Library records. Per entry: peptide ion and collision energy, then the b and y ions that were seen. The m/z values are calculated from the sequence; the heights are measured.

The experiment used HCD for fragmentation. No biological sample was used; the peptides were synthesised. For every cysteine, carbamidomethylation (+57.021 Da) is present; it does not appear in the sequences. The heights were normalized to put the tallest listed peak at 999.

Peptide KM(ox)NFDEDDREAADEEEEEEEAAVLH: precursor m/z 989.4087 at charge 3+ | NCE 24
(156.08, 999) y1
(269.16, 585) y2
(276.14, 65) b2
(368.23, 141) y3
(439.27, 72) y4
(510.30, 100) y5
(639.35, 50) y6
(648.76, 37) b10^2+
(652.28, 75) b5
(719.80, 47) b12^2+
(768.39, 58) y7
(777.31, 283) b13^2+
(841.83, 118) b14^2+
(896.35, 107) b7
(897.43, 57) y8
(906.35, 117) b15^2+
(970.88, 158) b16^2+
(978.43, 196) y17^2+
(1011.37, 79) b8
(1026.47, 72) y9
(1035.40, 151) b17^2+
(1035.94, 308) y18^2+
(1099.92, 110) b18^2+
(1157.98, 105) y20^2+
(1164.44, 116) b19^2+
(1215.49, 68) y21^2+
(1228.96, 75) b20^2+
(1300.00, 225) b22^2+
(1346.04, 87) y23^2+
(1349.53, 267) b23^2+
(1406.07, 261) b24^2+
(1419.56, 63) y24^2+

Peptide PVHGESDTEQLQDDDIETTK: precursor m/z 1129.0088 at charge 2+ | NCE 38
(147.11, 632) y1
(248.16, 977) y2
(334.19, 803) b3
(349.21, 999) y3
(391.21, 106) b4
(478.25, 825) y4
(520.25, 322) b5
(540.73, 261) b10^2+
(591.33, 533) y5
(607.28, 125) b6
(706.36, 269) y6
(722.31, 341) b7
(821.39, 270) y7
(823.36, 147) b8
(936.42, 233) y8
(952.40, 476) b9
(1064.47, 159) y9
(1080.46, 649) b10
(1177.56, 165) y10
(1193.54, 343) b11
(1436.63, 114) b13
(1666.68, 126) b15

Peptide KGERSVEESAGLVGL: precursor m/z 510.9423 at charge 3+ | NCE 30
(132.10, 334) y1
(186.12, 3) b2
(189.12, 791) y2
(288.19, 86) y3
(315.17, 4) b3
(329.19, 17) b6^2+
(393.71, 5) b7^2+
(401.28, 2) y4
(458.23, 26) b8^2+
(471.27, 5) b4
(501.75, 35) b9^2+
(537.26, 69) b10^2+
(558.30, 18) b5
(565.78, 784) b11^2+
(608.83, 268) y12^2+
(622.32, 999) b12^2+
(657.37, 15) b6
(671.85, 253) b13^2+
(700.36, 95) b14^2+
(786.41, 20) b7
(915.45, 24) b8
(1002.49, 11) b9
(1073.52, 9) b10
(1130.54, 86) b11
(1243.63, 36) b12

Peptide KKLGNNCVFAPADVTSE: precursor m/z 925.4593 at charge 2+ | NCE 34
(148.06, 639) y1
(235.09, 999) y2
(257.20, 209) b2
(336.14, 228) y3
(370.28, 123) b3
(427.30, 63) b4
(531.28, 97) b9^2+
(541.35, 123) b5
(566.80, 172) b10^2+
(615.33, 55) b11^2+
(655.39, 159) b6
(708.36, 176) b13^2+
(718.33, 228) y7
(789.36, 50) y8
(815.42, 155) b7
(914.49, 316) b8

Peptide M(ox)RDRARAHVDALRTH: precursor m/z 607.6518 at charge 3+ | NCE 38
(156.08, 673) y1
(257.12, 277) y2
(401.71, 60) b6^2+
(419.17, 237) b3
(510.27, 72) y9^2+
(555.29, 121) b9^2+
(597.35, 999) y5
(612.80, 235) b10^2+
(701.89, 472) y12^2+
(712.37, 310) y6
(759.41, 102) y13^2+
(811.44, 193) y7
(948.50, 148) y8
(1019.54, 174) y9

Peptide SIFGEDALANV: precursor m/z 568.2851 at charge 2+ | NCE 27
(118.09, 383) y1
(201.12, 819) b2
(232.13, 999) y2
(303.17, 366) y3
(720.32, 573) b7
(833.40, 395) b8
(935.45, 333) y9

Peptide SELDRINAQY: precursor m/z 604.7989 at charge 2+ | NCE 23
(182.08, 576) y1
(217.08, 719) b2
(310.14, 351) y2
(330.17, 100) b3
(381.18, 149) y3
(414.71, 115) b7^2+
(445.19, 42) b4
(450.23, 422) b8^2+
(495.22, 80) y4
(496.76, 119) y8^2+
(514.26, 999) b9^2+
(601.29, 142) b5
(608.30, 28) y5
(714.38, 366) b6
(764.40, 60) y6
(828.42, 599) b7
(879.43, 195) y7
(899.46, 893) b8
(992.52, 389) y8
(1027.52, 745) b9

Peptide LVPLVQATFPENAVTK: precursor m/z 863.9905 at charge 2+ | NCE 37
(147.11, 81) y1
(213.16, 209) b2
(248.16, 276) y2
(310.21, 765) b3
(347.23, 116) y3
(418.27, 144) y4
(423.30, 122) b4
(453.24, 11) y8^2+
(522.36, 23) b5
(532.31, 213) y5
(650.42, 6) b6
(661.35, 30) y6
(757.91, 20) y14^2+
(758.40, 999) y7
(905.47, 256) y8
(1006.52, 249) y9
(1077.56, 275) y10
(1205.62, 125) y11
(1304.68, 114) y12
(1417.77, 19) y13
(1514.82, 19) y14

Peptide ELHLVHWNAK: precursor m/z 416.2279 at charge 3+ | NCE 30
(147.11, 608) y1
(218.15, 224) y2
(243.13, 69) b2
(328.17, 681) y5^2+
(332.19, 365) y3
(377.70, 328) y6^2+
(380.19, 306) b3
(434.25, 392) y7^2+
(458.25, 70) b7^2+
(493.28, 241) b4
(502.77, 999) y8^2+
(515.27, 104) b8^2+
(518.27, 957) y4
(550.79, 143) b9^2+
(559.32, 129) y9^2+
(592.35, 82) b5
(655.33, 442) y5
(729.40, 73) b6
(754.40, 363) y6
(867.48, 226) y7